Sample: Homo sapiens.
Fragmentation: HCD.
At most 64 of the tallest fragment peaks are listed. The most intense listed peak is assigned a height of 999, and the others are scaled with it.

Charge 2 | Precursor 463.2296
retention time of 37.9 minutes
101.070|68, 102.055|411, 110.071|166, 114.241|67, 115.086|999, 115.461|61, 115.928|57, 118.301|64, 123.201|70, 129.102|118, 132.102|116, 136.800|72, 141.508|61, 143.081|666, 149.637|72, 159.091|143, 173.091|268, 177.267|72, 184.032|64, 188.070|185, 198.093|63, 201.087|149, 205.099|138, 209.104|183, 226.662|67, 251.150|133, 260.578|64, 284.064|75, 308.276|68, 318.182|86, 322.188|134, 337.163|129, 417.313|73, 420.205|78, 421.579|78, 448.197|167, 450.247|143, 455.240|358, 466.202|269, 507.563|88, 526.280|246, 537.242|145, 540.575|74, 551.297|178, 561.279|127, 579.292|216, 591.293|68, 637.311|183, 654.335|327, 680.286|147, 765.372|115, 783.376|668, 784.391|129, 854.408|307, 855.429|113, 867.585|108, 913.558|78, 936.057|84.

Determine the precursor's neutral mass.
924.445 Da. Working: subtract the proton mass 1.00728 from the m/z, then multiply by 2.

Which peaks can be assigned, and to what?
205.099 y1 | 318.182 y2 | 455.240 y3 | 526.280 y4 | 654.335 y5 | 783.376 y6 | 854.408 y7 | 143.081 b2 | 637.311 y5-17 | 765.372 y6-18 | 115.086 a2 | 173.091 AE-28 internal | 201.087 AE internal | 209.104 AH internal | 251.150 HL internal | 322.188 AHL internal | 337.163 QAH internal | 450.247 QAHL internal | 466.202 EQAH internal | 101.070 imm Q | 102.055 imm E | 110.071 imm H | 159.091 imm W

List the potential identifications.
AAEQAHLW [99%]

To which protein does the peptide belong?
Clathrin heavy chain 2 (CLTCL1, P53675), residues 1351 to 1358 (shared; other genes: 1).

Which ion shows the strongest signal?
Ion a2 is the peak at m/z 115.086: the first 2 residues (AA), charge 1+, minus CO.